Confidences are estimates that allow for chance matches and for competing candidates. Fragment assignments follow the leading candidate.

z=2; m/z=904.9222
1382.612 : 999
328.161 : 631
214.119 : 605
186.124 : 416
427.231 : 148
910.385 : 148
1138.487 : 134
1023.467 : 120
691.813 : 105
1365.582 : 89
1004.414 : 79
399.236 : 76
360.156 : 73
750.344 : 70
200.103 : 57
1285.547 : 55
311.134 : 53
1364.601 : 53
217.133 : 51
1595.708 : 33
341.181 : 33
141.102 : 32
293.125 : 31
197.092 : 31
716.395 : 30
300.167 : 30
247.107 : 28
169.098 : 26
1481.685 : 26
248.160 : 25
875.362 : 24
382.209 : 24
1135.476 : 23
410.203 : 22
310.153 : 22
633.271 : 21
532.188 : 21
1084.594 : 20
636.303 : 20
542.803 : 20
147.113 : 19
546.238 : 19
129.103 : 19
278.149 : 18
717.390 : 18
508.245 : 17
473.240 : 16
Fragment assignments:
147.113  y1 +K
248.160  y2 +T
508.245  y4 +EM
636.303  y5 +Q
750.344  y6 +N
910.385  y7 +C(+57.02)
1023.467  y8 +I
1138.487  y9 +D
1285.547  y10 +F
1382.612  y11 +P
691.813  y11^2
1481.685  y12 +V
1595.708  y13 +N
214.119  b2 +NV
328.161  b3 +N
427.231  b4 +V
129.103  y1-H2O
1364.601  y11-H2O
1365.582  y11-NH3
197.092  b2-NH3
310.153  b3-H2O
311.134  b3-NH3
410.203  b4-NH3
186.124  a2
300.167  a3
399.236  a4
360.156  PFD internal
473.240  PFDI internal
633.271  PFDIC(+57.02) internal
Suggested sequence: NVNVPFDIC(+57.02)NQEMTK (0.99)
Mods: carbamidomethylation on C9 | Formula: C76H121N21O26S2 | Matched intensity: 88% | Bond coverage: 12 of 14 | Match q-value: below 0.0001 | Observed mass: 1807.830 Da | Residues whose order the peaks leave open: N1-V2, E12-M13

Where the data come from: The sample was taken from Brucella abortus. Sample conditions: strain: 104-M; material: cells. Digested with trypsin. Analysis was carried out on Q Exactive.